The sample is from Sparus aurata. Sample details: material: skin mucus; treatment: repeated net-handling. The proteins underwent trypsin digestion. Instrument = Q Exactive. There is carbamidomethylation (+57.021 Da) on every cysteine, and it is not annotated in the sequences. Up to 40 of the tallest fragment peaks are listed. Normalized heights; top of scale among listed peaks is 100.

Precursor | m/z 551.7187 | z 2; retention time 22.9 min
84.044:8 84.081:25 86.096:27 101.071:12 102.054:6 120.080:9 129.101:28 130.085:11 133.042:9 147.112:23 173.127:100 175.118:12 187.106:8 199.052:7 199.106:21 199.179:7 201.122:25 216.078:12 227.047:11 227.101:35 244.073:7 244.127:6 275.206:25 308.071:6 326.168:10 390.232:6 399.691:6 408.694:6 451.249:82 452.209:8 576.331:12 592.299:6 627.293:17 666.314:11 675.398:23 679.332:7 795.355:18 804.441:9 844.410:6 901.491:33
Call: CM(+15.99)ESEQFR (prob. 90%)
PTMs: oxidation on M2; Molecular formula: C43H67N13O17S2; Monoisotopic mass: 1101.4219 Da; Explained intensity: 14%; Bond coverage: 3 of 7; Observed mass: 1101.423 Da; Stretches of unproven order: C1-M2, S4-F7
Marked peaks: 84.044 (imm E-H2O), 101.071 (imm Q), 102.054 (imm E), 120.080 (imm F), 133.042 (a1), 175.118 (y1), 244.073 (b2-CH4SO), 308.071 (b2), 666.314 (y5), 795.355 (y6)